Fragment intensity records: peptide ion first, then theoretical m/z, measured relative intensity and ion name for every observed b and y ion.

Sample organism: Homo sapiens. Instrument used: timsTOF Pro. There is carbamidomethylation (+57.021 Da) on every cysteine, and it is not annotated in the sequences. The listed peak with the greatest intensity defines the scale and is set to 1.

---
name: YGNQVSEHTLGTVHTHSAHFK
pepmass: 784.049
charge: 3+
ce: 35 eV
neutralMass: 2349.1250
msms:
  - [294.181, 0.71, "y2+"]
  - [335.135, 0.68, "b3+"]
  - [431.240, 0.43, "y3+"]
  - [463.194, 0.50, "b4+"]
  - [502.277, 0.51, "y4+"]
  - [562.262, 0.30, "b5+"]
  - [589.309, 0.18, "y5+"]
  - [726.368, 0.39, "y6+"]
  - [762.365, 1.00, "b14++"]
  - [778.337, 0.58, "b7+"]
  - [827.416, 0.67, "y7+"]
  - [851.426, 0.49, "y15++"]
  - [894.942, 0.53, "y16++"]
  - [944.477, 0.73, "y17++"]
  - [964.475, 0.32, "y8+"]
  - [1008.506, 0.51, "y18++"]
  - [1016.443, 0.42, "b9+"]
  - [1063.543, 0.29, "y9+"]
  - [1129.527, 0.19, "b10+"]

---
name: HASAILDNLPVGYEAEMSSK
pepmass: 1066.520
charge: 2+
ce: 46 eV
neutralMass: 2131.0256
msms:
  - [321.177, 0.61, "y3+"]
  - [480.257, 0.68, "b5+"]
  - [593.341, 0.76, "b6+"]
  - [935.495, 0.45, "b9+"]
  - [944.403, 1.00, "y8+"]
  - [1001.424, 0.30, "y9+"]
  - [1539.700, 0.66, "y14+"]
  - [1652.784, 0.83, "y15+"]

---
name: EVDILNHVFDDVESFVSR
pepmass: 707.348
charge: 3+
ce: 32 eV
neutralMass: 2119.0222
msms:
  - [229.118, 0.49, "b2+"]
  - [262.151, 0.57, "y2+"]
  - [344.145, 0.75, "b3+"]
  - [361.219, 0.65, "y3+"]
  - [411.211, 0.37, "b7++"]
  - [457.229, 0.40, "b4+"]
  - [508.288, 0.31, "y4+"]
  - [527.246, 0.49, "y9++"]
  - [595.320, 0.63, "y5+"]
  - [649.307, 0.43, "b11++"]
  - [718.844, 0.46, "y12++"]
  - [724.362, 1.00, "y6+"]
  - [775.865, 0.77, "y13++"]
  - [821.415, 0.40, "b7+"]
  - [823.431, 0.53, "y7+"]
  - [832.407, 0.06, "y14++"]
  - [888.949, 0.54, "y15++"]
  - [920.484, 0.41, "b8+"]
  - [938.458, 0.51, "y8+"]
  - [946.463, 0.66, "y16++"]
  - [995.997, 0.67, "y17++"]
  - [1053.485, 0.30, "y9+"]
  - [1200.553, 0.27, "y10+"]
  - [1297.606, 0.31, "b11+"]
  - [1299.622, 0.12, "y11+"]

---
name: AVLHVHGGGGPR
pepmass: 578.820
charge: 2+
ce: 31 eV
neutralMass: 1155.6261
msms:
  - [421.256, 0.56, "b4+"]
  - [500.258, 0.29, "y6+"]
  - [520.324, 0.94, "b5+"]
  - [637.316, 0.77, "y7+"]
  - [657.383, 0.18, "b6+"]
  - [736.385, 1.00, "y8+"]
  - [873.444, 0.39, "y9+"]
  - [885.469, 0.25, "b10+"]
  - [986.528, 0.28, "y10+"]
  - [1085.596, 0.17, "y11+"]

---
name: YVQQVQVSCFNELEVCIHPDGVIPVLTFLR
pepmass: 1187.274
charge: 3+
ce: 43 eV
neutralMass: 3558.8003
msms:
  - [263.139, 0.81, "b2+"]
  - [391.198, 0.86, "b3+"]
  - [519.256, 0.85, "b4+"]
  - [618.325, 0.56, "b5+"]
  - [746.383, 0.40, "b6+"]
  - [845.452, 0.77, "b7+"]
  - [932.484, 0.87, "b8+"]
  - [1092.514, 0.65, "b9+"]
  - [1161.120, 0.23, "y20++"]
  - [1234.654, 0.53, "y21++"]
  - [1314.669, 0.76, "y22++"]
  - [1326.778, 1.00, "y12+"]
  - [1358.149, 0.69, "b23++"]
  - [1358.185, 0.85, "y23++"]
  - [1407.719, 0.57, "y24++"]
  - [1463.837, 0.32, "y13+"]
  - [1471.749, 0.12, "y25++"]
  - [1521.283, 0.80, "y26++"]

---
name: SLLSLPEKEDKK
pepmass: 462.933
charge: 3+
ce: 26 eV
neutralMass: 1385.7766
msms:
  - [275.208, 0.82, "y2+"]
  - [390.235, 0.50, "y3+"]
  - [437.237, 0.53, "y7++"]
  - [493.779, 0.70, "y8++"]
  - [519.277, 0.58, "y4+"]
  - [537.295, 0.84, "y9++"]
  - [593.838, 0.76, "y10++"]
  - [647.372, 0.73, "y5+"]
  - [776.415, 0.30, "y6+"]
  - [873.468, 0.72, "y7+"]
  - [986.552, 1.00, "y8+"]
  - [1073.584, 0.30, "y9+"]

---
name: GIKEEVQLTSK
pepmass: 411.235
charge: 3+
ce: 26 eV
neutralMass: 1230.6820
msms:
  - [234.145, 0.60, "y2+"]
  - [335.193, 0.40, "y3+"]
  - [428.250, 0.63, "b4+"]
  - [448.277, 0.69, "y4+"]
  - [531.295, 0.77, "y9++"]
  - [543.295, 0.07, "b10++"]
  - [557.293, 1.00, "b5+"]
  - [576.335, 0.40, "y5+"]
  - [656.361, 0.48, "b6+"]
  - [675.404, 0.37, "y6+"]
  - [784.420, 0.68, "b7+"]
  - [804.446, 0.83, "y7+"]
  - [933.489, 0.39, "y8+"]

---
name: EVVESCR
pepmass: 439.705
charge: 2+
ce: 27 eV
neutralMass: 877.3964
msms:
  - [335.150, 0.14, "y2+"]
  - [422.182, 0.45, "y3+"]
  - [551.224, 1.00, "y4+"]
  - [650.293, 0.48, "y5+"]
  - [749.361, 0.19, "y6+"]